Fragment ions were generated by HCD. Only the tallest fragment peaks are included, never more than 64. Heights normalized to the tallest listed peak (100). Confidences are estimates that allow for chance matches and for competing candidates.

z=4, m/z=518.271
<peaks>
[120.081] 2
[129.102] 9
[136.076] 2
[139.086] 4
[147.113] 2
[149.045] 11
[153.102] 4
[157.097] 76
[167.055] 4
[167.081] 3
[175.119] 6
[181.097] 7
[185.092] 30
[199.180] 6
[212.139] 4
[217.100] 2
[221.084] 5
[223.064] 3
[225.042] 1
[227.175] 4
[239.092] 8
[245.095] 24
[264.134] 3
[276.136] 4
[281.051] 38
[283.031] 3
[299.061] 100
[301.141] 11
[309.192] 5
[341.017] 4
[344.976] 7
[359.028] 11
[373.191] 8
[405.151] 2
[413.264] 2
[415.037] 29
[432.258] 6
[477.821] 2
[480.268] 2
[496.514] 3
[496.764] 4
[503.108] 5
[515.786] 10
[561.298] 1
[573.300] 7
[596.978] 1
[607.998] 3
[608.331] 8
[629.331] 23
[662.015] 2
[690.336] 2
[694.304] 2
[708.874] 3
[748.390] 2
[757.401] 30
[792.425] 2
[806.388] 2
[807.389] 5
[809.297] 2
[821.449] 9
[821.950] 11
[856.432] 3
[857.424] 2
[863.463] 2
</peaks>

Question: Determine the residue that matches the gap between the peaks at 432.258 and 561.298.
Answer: That is a gap of 129.040, so it matches glutamate (E) (residue mass 129.043).

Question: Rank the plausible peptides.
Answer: SPPM(ox)KPSALDAIREETGVR, probability 99%

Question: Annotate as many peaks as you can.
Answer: 157.10 [a2], 757.40 [y14²⁺], 185.09 [b2], 629.33 [y17³⁺], 821.95 [y15²⁺ M+1], 515.79 [y9²⁺], 821.45 [y15²⁺], 373.19 [PM(ox)K internal], 573.30 [y10²⁺], 432.26 [y4], 175.12 [y1], 496.76 [y18⁴⁺ M+1], 496.51 [y18⁴⁺], 264.13 [b3-H2O], 167.08 [b2-H2O], 708.87 [y13²⁺], 748.39 [y14-H2O²⁺], 480.27 [y8²⁺], 690.34 [y6], 596.98 [y16³⁺], 561.30 [y5]